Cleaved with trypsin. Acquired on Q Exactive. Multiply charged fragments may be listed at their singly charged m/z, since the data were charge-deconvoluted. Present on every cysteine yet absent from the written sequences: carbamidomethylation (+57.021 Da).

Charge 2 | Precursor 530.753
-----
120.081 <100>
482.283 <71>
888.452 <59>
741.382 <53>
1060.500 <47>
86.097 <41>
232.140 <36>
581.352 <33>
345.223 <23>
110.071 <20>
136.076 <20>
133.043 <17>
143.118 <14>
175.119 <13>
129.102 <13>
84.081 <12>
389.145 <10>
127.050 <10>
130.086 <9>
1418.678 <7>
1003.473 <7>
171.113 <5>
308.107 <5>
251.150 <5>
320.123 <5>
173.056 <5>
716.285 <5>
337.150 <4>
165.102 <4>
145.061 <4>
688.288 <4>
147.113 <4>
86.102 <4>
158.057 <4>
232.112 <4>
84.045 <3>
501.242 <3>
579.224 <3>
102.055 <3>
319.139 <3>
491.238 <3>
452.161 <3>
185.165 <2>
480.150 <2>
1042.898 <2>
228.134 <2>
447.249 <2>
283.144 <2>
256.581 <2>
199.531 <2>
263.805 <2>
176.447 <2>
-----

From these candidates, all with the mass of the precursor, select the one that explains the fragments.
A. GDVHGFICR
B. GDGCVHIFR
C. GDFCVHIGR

Answer C: GDFCVHIGR.

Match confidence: 99%
Peak labels: immonium L/I 86.097 | immonium H 110.071 | immonium F 120.081 | immonium C(cam) 133.043 | internal-IG-28 143.118 | a2 145.061 | internal-IG 171.113 | b2 173.056 | y1 175.119 | y2 232.140 | internal-HI 251.150 | internal-FC 308.107 | b3 320.123 | y3 345.223 | a4 452.161 | b4 480.150 | y4 482.283 | b5 579.224 | y5 581.352 | a6 688.288 | b6 716.285 | y6 741.382 | y7 888.452 | y8 1003.473 | prec 1060.500